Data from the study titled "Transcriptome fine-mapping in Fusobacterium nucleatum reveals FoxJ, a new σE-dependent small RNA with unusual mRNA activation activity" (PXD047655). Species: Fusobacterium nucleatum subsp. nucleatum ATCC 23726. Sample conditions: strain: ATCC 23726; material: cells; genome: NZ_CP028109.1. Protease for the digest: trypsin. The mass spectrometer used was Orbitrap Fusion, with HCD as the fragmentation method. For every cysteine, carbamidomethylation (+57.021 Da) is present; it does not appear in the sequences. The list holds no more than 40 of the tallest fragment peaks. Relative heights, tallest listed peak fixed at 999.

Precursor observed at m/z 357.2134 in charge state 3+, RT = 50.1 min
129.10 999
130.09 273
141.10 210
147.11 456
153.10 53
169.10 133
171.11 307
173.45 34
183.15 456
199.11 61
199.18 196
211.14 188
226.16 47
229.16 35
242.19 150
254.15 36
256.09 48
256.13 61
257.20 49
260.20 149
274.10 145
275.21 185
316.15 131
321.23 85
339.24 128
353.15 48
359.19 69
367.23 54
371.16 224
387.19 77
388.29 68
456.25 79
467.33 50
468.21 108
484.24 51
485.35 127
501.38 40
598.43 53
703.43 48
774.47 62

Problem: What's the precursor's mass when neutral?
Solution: By the relation M = (m/z − 1.00728) × 3, M is 1068.618 Da.

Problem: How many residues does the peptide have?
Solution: The peptide has 10 residues.

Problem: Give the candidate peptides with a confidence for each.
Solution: TPPASDLLKK (confidence 99%)

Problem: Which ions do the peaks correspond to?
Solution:
129.10,y1-H2O
130.09,y1-NH3
147.11,y1
171.11,a2
199.11,b2
256.09,internal ASD-H2O
256.13,internal PAS
257.20,y2-H2O
274.10,internal ASD
275.21,y2
316.15,internal SDL
371.16,internal PASD
387.19,internal ASDL
388.29,y3
468.21,internal PPASD
484.24,internal PASDL
501.38,y4
703.43,y6
774.47,y7

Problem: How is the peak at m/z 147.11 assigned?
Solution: m/z: 147.11 | Ion: y1 | Description: the last residue (K), charge 1+

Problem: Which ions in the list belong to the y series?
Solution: y1, y2, y3, y4, y6 and y7.

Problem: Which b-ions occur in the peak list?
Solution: b2.